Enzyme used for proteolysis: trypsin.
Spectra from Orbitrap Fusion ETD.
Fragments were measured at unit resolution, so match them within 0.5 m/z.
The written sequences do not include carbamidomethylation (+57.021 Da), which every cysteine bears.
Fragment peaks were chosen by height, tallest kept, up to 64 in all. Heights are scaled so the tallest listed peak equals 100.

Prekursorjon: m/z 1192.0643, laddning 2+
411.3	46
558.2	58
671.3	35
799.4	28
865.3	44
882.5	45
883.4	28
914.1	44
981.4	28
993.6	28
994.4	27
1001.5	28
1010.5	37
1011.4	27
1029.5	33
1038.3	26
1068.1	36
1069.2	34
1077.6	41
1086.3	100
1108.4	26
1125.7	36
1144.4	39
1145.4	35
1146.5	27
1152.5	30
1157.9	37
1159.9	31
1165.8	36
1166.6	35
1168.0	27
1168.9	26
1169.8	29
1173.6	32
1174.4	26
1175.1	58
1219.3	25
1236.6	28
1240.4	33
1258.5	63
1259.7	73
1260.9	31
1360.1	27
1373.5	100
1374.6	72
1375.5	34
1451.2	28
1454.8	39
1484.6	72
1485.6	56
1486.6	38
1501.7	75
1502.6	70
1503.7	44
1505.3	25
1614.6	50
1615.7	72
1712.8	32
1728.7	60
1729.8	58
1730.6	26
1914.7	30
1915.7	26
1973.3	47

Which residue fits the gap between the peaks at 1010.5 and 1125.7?
Peak-to-peak difference 115.2; matches aspartate (D), residue mass 115.0.

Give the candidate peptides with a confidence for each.
1. LVQQWNLQDNDDDQLFYTK - confident

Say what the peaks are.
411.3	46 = y3
558.2	58 = y4
671.3	35 = y5
799.4	28 = y6
865.3	44 = y14²⁺ or b7-NH3
882.5	45 = b7
883.4	28 = b7 iso1
914.1	44 = ?
981.4	28 = ?
993.6	28 = b8-NH3
994.4	27 = ?
1001.5	28 = ?
1010.5	37 = b8
1011.4	27 = ?
1029.5	33 = y8
1038.3	26 = ?
1068.1	36 = ?
1069.2	34 = ?
1077.6	41 = ?
1086.3	100 = ?
1108.4	26 = b9-NH3
1125.7	36 = b9
1144.4	39 = y9
1145.4	35 = y9 iso1
1146.5	27 = ?
1152.5	30 = ?
1157.9	37 = ?
1159.9	31 = ?
1165.8	36 = ?
1166.6	35 = ?
1168.0	27 = ?
1168.9	26 = ?
1169.8	29 = ?
1173.6	32 = ?
1174.4	26 = ?
1175.1	58 = ?
1219.3	25 = ?
1236.6	28 = ?
1240.4	33 = ?
1258.5	63 = y10
1259.7	73 = ?
1260.9	31 = ?
1360.1	27 = ?
1373.5	100 = y11
1374.6	72 = y11 iso1
1375.5	34 = ?
1451.2	28 = ?
1454.8	39 = ?
1484.6	72 = ?
1485.6	56 = ?
1486.6	38 = ?
1501.7	75 = y12
1502.6	70 = y12 iso1
1503.7	44 = ?
1505.3	25 = ?
1614.6	50 = y13
1615.7	72 = ?
1712.8	32 = b14
1728.7	60 = y14
1729.8	58 = y14 iso1
1730.6	26 = ?
1914.7	30 = y15
1915.7	26 = y15 iso1
1973.3	47 = ?

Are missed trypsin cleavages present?
No missed sites.

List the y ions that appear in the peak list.
y3, y4, y5, y6, y8, y9, y10, y11, y12, y13, y14 and y15.

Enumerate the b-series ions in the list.
b7, b8, b9 and b14.